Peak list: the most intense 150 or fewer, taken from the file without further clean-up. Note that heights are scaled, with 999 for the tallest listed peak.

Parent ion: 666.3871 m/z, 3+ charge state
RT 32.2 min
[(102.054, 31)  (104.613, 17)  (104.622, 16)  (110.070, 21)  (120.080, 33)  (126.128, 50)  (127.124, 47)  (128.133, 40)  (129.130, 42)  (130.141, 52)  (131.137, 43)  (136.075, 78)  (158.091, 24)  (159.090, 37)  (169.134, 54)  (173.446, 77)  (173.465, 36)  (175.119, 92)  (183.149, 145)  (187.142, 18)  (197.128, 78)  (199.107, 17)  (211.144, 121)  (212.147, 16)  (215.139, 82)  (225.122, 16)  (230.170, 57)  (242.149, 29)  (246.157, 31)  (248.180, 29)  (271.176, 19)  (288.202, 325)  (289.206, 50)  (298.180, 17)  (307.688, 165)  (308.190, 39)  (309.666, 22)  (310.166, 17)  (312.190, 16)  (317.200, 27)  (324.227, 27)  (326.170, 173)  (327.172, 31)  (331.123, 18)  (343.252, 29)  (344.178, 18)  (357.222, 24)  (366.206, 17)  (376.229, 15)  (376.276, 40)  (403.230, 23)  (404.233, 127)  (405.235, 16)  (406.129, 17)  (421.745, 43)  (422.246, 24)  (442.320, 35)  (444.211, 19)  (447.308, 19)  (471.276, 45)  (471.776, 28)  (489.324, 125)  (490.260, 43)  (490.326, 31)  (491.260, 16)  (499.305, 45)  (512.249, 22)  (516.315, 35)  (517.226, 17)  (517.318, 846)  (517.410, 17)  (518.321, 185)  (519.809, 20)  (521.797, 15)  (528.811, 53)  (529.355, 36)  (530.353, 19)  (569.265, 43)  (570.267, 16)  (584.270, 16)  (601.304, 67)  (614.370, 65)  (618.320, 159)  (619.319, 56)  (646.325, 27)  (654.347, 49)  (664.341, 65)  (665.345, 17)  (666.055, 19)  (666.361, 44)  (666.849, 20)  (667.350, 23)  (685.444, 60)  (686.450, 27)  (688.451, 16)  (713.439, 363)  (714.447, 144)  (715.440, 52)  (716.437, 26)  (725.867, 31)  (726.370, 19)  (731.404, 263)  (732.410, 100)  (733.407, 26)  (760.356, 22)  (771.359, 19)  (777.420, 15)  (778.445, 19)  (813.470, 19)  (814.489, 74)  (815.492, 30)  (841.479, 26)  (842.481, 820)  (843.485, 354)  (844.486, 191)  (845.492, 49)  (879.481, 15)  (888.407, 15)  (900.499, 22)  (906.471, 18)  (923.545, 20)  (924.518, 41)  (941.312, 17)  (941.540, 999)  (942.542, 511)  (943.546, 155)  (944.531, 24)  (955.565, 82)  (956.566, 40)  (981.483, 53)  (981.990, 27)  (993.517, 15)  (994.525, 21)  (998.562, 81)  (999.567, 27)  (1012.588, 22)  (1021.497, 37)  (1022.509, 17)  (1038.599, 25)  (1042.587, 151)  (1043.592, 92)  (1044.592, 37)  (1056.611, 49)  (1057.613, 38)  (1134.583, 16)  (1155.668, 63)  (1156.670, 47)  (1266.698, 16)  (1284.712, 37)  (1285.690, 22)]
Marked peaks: 175.119 (y1 +R), 288.202 (y2 +L), 403.230 (y3 +D), 490.260 (y4 +S), 618.320 (y5 +Q), 309.666 (y5++), 731.404 (y6 +I), 366.206 (y6++), 941.540 (y8 +PI), 471.276 (y8++), 1042.587 (y9 +T), 521.797 (y9++), 1155.668 (y10 +I), 1284.712 (y11 +E), 317.200 (b1 +(+229.16)-S), 404.233 (b2 +S), 517.318 (b3 +I), 614.370 (b4 +P), 713.439 (b5 +V), 842.481 (b6 +E), 955.565 (b7 +I), 1056.611 (b8 +T), 158.091 (y1-NH3), 271.176 (y2-NH3), 924.518 (y8-NH3), 1266.698 (y11-H2O), 499.305 (b3-H2O), 1038.599 (b8-H2O), 489.324 (a3), 685.444 (a5), 814.489 (a6), 169.134 (internal-PV-CO), 183.149 (internal-IP-CO), 187.142 (internal-IT-CO), 197.128 (internal-PV), 199.107 (internal-TP), 211.144 (internal-IP), 215.139 (internal-IT), 242.149 (internal-IQ), 312.190 (internal-ITP), 324.227 (internal-PII), 326.170 (internal-PVE), 331.123 (internal-QSD), 344.178 (internal-EIT), 444.211 (internal-IQSD), 654.347 (internal-PIIQSD), 102.054 (imm. E), 230.170 (whole tag), 126.128 (reporter ion), 127.124 (reporter ion), 128.133 (reporter ion), 129.130 (reporter ion), 130.141 (reporter ion), 131.137 (reporter ion), 212.147 (internal-IP iso1), 289.206 (y2 iso1), 310.166 (y5++ iso1), 327.172 (internal-PVE iso1), 405.235 (b2 iso1), 471.776 (y8++ iso1), 490.326 (a3 iso1), 491.260 (y4 iso1), 518.321 (b3 iso1), 619.319 (y5 iso1), 686.450 (a5 iso1), 714.447 (b5 iso1), 732.410 (y6 iso1), 733.407 (y6 iso2), 815.492 (a6 iso1), 843.485 (b6 iso1), 844.486 (b6 iso2), 845.492 (b6 iso3), 942.542 (y8 iso1), 943.546 (y8 iso2), 956.566 (b7 iso1), 1043.592 (y9 iso1), 1044.592 (y9 iso2), 1057.613 (b8 iso1), 1156.670 (y10 iso1)
Potential peptides:
1. (+229.16)-SSIPVEITPIIQSDLR (0.99)
Elemental formula: C86[13C]4H154N21[15N]O28
Explained intensity: 80%
Cleavages seen: 14 of 15
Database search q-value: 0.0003
Observed mass: 1996.139 Da
Order not fixed by the main ion series: P9-I10

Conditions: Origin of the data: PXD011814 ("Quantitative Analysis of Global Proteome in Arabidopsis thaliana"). The origin of the sample is Arabidopsis thaliana. Recorded for this sample: material: seedling. Proteolysis was carried out with trypsin. Recorded with HCD fragmentation (instrument: Q Exactive).